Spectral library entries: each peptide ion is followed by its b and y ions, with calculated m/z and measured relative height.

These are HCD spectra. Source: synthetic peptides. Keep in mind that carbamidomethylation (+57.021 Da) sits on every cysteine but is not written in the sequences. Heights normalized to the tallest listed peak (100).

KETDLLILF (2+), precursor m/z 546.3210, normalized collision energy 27
166.086=38 y1
258.145=1 b2
279.170=41 y2
350.697=2 b6 2+
392.254=2 y3
407.239=5 b7 2+
474.219=1 b4
587.304=7 b5
700.388=48 b6
813.472=100 b7
926.556=33 b8

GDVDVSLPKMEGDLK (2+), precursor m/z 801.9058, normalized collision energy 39
147.113=48 y1
173.056=20 b2
260.197=49 y2
272.124=34 b3
387.151=54 b4
410.715=5 y7 2+
432.245=24 y4
561.288=20 y5
573.251=5 b6
692.328=43 y6
820.423=8 y7
917.476=100 y8
1030.560=6 y9
1117.592=23 y10

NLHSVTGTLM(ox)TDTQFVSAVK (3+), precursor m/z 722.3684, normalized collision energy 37
147.113=57 y1
159.113=5 y3 2+
228.134=7 b2
246.181=36 y2
317.218=25 y3
365.193=59 b3
404.250=100 y4
405.709=5 b8 2+
440.250=7 y8 2+
452.225=46 b4
503.319=41 y5
551.294=24 b5
650.387=58 y6
652.341=28 b6
678.347=9 y12 2+
694.330=5 b13 2+
709.363=20 b7
758.359=4 b14 2+
778.446=17 y7
810.410=52 b8
879.493=45 y8
923.495=18 b9
994.520=27 y9
1070.530=6 b10
1095.568=45 y10
1242.604=8 y11
1387.652=3 b13

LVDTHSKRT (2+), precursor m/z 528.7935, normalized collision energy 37
120.066=44 y1
213.160=18 b2
314.680=28 y5 2+
365.204=31 y6 2+
422.717=40 y7 2+
472.251=32 y8 2+
491.294=61 y4
628.353=35 y5
729.400=44 y6
844.427=100 y7
943.496=16 y8